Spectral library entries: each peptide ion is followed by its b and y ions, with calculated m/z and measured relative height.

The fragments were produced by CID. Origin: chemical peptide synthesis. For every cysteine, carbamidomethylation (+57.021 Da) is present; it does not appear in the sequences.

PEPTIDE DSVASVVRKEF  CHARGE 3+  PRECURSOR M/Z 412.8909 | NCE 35
m/z 166.0863 intensidad 7.75 y_1
m/z 203.0663 intensidad 6.85 b_2
m/z 212.1155 intensidad 0.24 y_3^2
m/z 290.1661 intensidad 0.44 y_4^2
m/z 295.1288 intensidad 0.60 y_2
m/z 302.1347 intensidad 2.21 b_3
m/z 339.7003 intensidad 1.97 y_5^2
m/z 373.1718 intensidad 1.77 b_4
m/z 389.2345 intensidad 3.40 y_6^2
m/z 407.7245 intensidad 0.03 b_8^2
m/z 423.2238 intensidad 0.76 y_3
m/z 432.7505 intensidad 11.49 y_7^2
m/z 460.2038 intensidad 0.68 b_5
m/z 468.2691 intensidad 100.00 y_8^2
m/z 471.7720 intensidad 0.74 b_9^2
m/z 517.8033 intensidad 40.82 y_9^2
m/z 559.2722 intensidad 0.34 b_6
m/z 561.3193 intensidad 3.50 y_10^2
m/z 579.3250 intensidad 1.15 y_4
m/z 658.3406 intensidad 1.10 b_7
m/z 678.3933 intensidad 0.52 y_5
m/z 777.4617 intensidad 0.09 y_6
m/z 814.4418 intensidad 0.01 b_8
m/z 864.4938 intensidad 0.03 y_7
m/z 942.5367 intensidad 0.02 b_9

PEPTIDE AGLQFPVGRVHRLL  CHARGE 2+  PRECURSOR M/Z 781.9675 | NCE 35
m/z 242.1499 intensidad 11.51 b_3
m/z 245.1860 intensidad 2.02 y_2
m/z 370.2085 intensidad 9.12 b_4
m/z 401.2871 intensidad 13.70 y_3
m/z 475.3063 intensidad 9.31 y_8^2
m/z 513.2982 intensidad 4.71 b_10^2
m/z 517.2769 intensidad 13.82 b_5
m/z 523.8327 intensidad 20.83 y_9^2
m/z 538.3460 intensidad 29.96 y_4
m/z 581.8276 intensidad 10.33 b_11^2
m/z 597.3669 intensidad 14.44 y_10^2
m/z 614.3297 intensidad 6.41 b_6
m/z 637.4144 intensidad 25.49 y_5
m/z 659.8782 intensidad 100.00 b_12^2
m/z 713.3981 intensidad 8.28 b_7
m/z 716.4202 intensidad 74.17 b_13^2
m/z 717.9382 intensidad 32.52 y_12^2
m/z 746.4490 intensidad 16.83 y_13^2
m/z 770.4196 intensidad 8.93 b_8
m/z 793.5155 intensidad 3.77 y_6
m/z 850.5370 intensidad 6.27 y_7
m/z 926.5207 intensidad 18.31 b_9
m/z 949.6054 intensidad 5.64 y_8
m/z 1025.5891 intensidad 16.50 b_10
m/z 1046.6582 intensidad 17.61 y_9
m/z 1162.6479 intensidad 17.54 b_11
m/z 1193.7266 intensidad 5.27 y_10
m/z 1318.7491 intensidad 1.39 b_12
m/z 1321.7852 intensidad 2.98 y_11
m/z 1431.8331 intensidad 0.92 b_13
m/z 1491.8906 intensidad 0.64 y_13

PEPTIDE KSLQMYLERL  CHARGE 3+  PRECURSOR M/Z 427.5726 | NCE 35
m/z 132.1019 intensidad 15.17 y_1
m/z 165.1128 intensidad 0.31 b_3^2
m/z 209.1264 intensidad 1.07 y_3^2
m/z 216.1343 intensidad 7.16 b_2
m/z 229.1421 intensidad 5.13 b_4^2
m/z 265.6685 intensidad 18.80 y_4^2
m/z 288.2030 intensidad 4.44 y_2
m/z 294.6623 intensidad 5.69 b_5^2
m/z 329.2183 intensidad 3.97 b_3
m/z 347.2001 intensidad 30.18 y_5^2
m/z 376.1940 intensidad 56.64 b_6^2
m/z 412.7204 intensidad 19.42 y_6^2
m/z 417.2456 intensidad 45.73 y_3
m/z 432.7360 intensidad 6.93 b_7^2
m/z 457.2769 intensidad 20.24 b_4
m/z 476.7497 intensidad 0.85 y_7^2
m/z 497.2573 intensidad 2.41 b_8^2
m/z 530.3297 intensidad 100.00 y_4
m/z 533.2917 intensidad 0.60 y_8^2
m/z 575.3079 intensidad 26.49 b_9^2
m/z 576.8077 intensidad 2.03 y_9^2
m/z 588.3174 intensidad 50.54 b_5
m/z 693.3930 intensidad 27.29 y_5
m/z 751.3807 intensidad 18.18 b_6
m/z 824.4335 intensidad 3.46 y_6
m/z 864.4648 intensidad 0.94 b_7

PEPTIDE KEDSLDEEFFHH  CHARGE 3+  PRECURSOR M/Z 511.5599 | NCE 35
m/z 147.0715 intensidad 0.08 y_2^2
m/z 156.0768 intensidad 12.11 y_1
m/z 187.0895 intensidad 1.02 b_3^2
m/z 220.6057 intensidad 3.42 y_3^2
m/z 230.6055 intensidad 2.06 b_4^2
m/z 258.1448 intensidad 3.69 b_2
m/z 287.1476 intensidad 0.78 b_5^2
m/z 293.1357 intensidad 9.75 y_2
m/z 294.1399 intensidad 36.01 y_4^2
m/z 344.6610 intensidad 3.88 b_6^2
m/z 358.6612 intensidad 13.82 y_5^2
m/z 373.1718 intensidad 8.37 b_3
m/z 409.1823 intensidad 8.99 b_7^2
m/z 423.1825 intensidad 26.29 y_6^2
m/z 440.2041 intensidad 61.18 y_3
m/z 460.2038 intensidad 11.85 b_4
m/z 473.7036 intensidad 6.81 b_8^2
m/z 480.6960 intensidad 16.81 y_7^2
m/z 537.2380 intensidad 4.57 y_8^2
m/z 547.2379 intensidad 3.34 b_9^2
m/z 573.2878 intensidad 32.37 b_5
m/z 580.7540 intensidad 13.79 y_9^2
m/z 587.2725 intensidad 100.00 y_4
m/z 620.7720 intensidad 3.47 b_10^2
m/z 638.2675 intensidad 22.77 y_10^2
m/z 688.3148 intensidad 61.43 b_6
m/z 689.3015 intensidad 50.93 b_11^2
m/z 702.7888 intensidad 34.42 y_11^2
m/z 716.3151 intensidad 34.55 y_5
m/z 817.3574 intensidad 50.73 b_7
m/z 845.3577 intensidad 11.02 y_6
m/z 946.4000 intensidad 30.66 b_8
m/z 960.3846 intensidad 6.85 y_7
m/z 1073.4686 intensidad 0.46 y_8
m/z 1093.4684 intensidad 3.50 b_9
m/z 1160.5007 intensidad 0.28 y_9
m/z 1240.5369 intensidad 1.61 b_10